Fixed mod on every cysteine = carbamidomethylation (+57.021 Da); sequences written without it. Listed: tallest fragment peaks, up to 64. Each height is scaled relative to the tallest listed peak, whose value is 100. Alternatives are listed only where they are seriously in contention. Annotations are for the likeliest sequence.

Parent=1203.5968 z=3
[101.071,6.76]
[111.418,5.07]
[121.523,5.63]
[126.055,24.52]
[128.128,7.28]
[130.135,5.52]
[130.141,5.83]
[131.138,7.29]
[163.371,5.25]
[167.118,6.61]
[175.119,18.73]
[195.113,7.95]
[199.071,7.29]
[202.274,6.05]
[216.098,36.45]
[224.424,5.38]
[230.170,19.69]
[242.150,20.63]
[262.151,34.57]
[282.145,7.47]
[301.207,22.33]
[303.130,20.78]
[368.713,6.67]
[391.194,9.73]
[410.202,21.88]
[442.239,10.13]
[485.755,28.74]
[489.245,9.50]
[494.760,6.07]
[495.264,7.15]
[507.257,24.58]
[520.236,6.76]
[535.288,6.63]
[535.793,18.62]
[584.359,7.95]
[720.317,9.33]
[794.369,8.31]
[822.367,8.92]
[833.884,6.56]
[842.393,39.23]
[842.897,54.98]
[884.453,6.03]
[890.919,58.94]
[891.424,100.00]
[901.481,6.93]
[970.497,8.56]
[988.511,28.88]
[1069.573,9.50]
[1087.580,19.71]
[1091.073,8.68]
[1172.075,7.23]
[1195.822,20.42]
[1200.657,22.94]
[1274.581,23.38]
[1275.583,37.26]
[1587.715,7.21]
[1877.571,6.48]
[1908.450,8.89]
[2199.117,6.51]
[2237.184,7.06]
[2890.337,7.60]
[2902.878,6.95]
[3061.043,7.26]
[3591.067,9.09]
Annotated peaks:
* 101.071 = imm. Q
* 175.119 = y1
* 262.151 = y2
* 282.145 = int. PPS
* 303.130 = int. SNT
* 391.194 = y3
* 410.202 = int. PPSQ
* 507.257 = int. PPPSQ
* 520.236 = y4
* 535.288 = b11-H2O++
* 720.317 = y6
* 833.884 = y15-NH3++
* 842.393 = y15++
* 842.897 = y15++ 13C
* 890.919 = y16++
* 891.424 = y16++ 13C
* 970.497 = b10-H2O
* 1200.657 = b12
* 1274.581 = y11
Peptide call: TKAPVSSTESVIQSNTPTPPPSQPLNETAEEESR - good
Theoretical neutral mass: 3607.7489 Da | Observed mass: 3607.769 Da | Residues whose order the peaks leave open: T1-I12, Q13-T18, P20-Q23, P24-T28, A29-E30

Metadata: This sample is of Homo sapiens origin. Human lung cancer cell line U1810 was transfected with a miR-372-3p mimic (AAGUGC seed motif) or a control siRNA, in biological triplicate. Proteome changes were measured by TMT-10plex labelling with HiRIEF fractionation to find targets of AAGUGC-microRNAs. FASP tryptic digestion, TMT-10plex labelling, pooled and separated by HiRIEF isoelectric focusing (IPG strips), fractions run on nano C18 LC with Q Exactive, HCD MS/MS top 5. Which fragmentation method? HCD.